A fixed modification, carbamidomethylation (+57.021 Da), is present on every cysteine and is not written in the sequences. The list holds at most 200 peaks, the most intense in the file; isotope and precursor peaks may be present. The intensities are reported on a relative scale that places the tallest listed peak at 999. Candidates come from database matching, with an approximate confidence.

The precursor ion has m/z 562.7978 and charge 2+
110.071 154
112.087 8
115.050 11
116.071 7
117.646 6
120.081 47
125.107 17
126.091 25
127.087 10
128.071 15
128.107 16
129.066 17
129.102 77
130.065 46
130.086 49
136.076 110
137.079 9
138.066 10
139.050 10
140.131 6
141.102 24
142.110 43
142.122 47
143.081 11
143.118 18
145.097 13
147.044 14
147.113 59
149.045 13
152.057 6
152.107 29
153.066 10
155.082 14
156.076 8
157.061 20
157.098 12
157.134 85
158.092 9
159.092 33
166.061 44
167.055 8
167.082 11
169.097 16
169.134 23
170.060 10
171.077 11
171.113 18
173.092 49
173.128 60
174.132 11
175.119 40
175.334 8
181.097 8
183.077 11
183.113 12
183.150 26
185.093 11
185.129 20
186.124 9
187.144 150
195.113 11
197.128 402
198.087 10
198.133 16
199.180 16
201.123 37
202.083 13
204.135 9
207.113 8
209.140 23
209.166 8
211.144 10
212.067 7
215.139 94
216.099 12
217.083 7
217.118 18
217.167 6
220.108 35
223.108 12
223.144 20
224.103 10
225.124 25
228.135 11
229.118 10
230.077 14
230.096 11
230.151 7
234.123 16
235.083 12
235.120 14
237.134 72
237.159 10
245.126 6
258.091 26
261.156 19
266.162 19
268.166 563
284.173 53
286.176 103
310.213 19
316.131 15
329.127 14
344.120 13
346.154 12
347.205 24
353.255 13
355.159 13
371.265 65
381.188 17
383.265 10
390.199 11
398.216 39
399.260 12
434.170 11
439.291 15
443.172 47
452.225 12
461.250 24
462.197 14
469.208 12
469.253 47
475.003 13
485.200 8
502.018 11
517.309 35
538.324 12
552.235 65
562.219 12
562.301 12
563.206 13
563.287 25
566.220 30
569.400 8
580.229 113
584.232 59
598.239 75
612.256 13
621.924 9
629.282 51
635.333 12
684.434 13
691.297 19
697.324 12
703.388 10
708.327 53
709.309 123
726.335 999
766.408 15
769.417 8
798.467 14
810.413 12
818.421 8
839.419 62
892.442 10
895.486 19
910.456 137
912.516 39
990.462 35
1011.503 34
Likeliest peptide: LTAIPCANHK
Posterior probability: 99%
Modifications: only the fixed ones | Molecular formula: C48H81N15O14S | Monoisotopic mass: 1123.5808 Da | Mass error: +0.2 ppm | Share of listed intensity explained: 62% | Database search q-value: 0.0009 | Source protein: Acetyl-CoA carboxylase 1 (ACACA, Q13085) | Protein's organism: Homo sapiens | Peptide ends: one end was not made by the enzyme
What each peak is: 110.071 immonium H; 129.102 y1-H2O; 130.086 y1-NH3; 145.097 internal-TA-CO; 147.113 y1; 155.082 internal-TA-H2O; 157.134 internal-AI-CO; 173.092 internal-TA; 183.150 internal-IP-CO; 185.129 internal-AI; 187.144 a2; 197.128 b2-H2O; 198.133 b2-H2O M+1; 211.144 internal-IP; 215.139 b2; 230.096 internal-PC-CO; 258.091 internal-PC; 266.162 y2-H2O; 268.166 b3-H2O; 284.173 y2; 286.176 b3; 329.127 internal-PCA; 355.159 y6-NH3(2+); 371.265 a4; 381.188 y3-NH3; 398.216 y3; 399.260 b4; 443.172 internal-PCAN; 452.225 y4-NH3; 469.253 y4; 580.229 internal-PCANH; 612.256 y5-NH3; 629.282 y5; 709.309 y6-NH3; 726.335 y6; 839.419 y7; 910.456 y8; 1011.503 y9

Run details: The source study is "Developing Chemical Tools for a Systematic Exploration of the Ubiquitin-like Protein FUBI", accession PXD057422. Organism(s): Homo sapiens. Sample details: strain: HEK293T; material: cell lysate pulldown; extract: neutravidin affinity pulldown. The digestion used trypsin. Data were collected on Orbitrap Exploris 480. These are deconvoluted peaks, so an ion of higher charge, the precursor included, can appear at its 1+ m/z.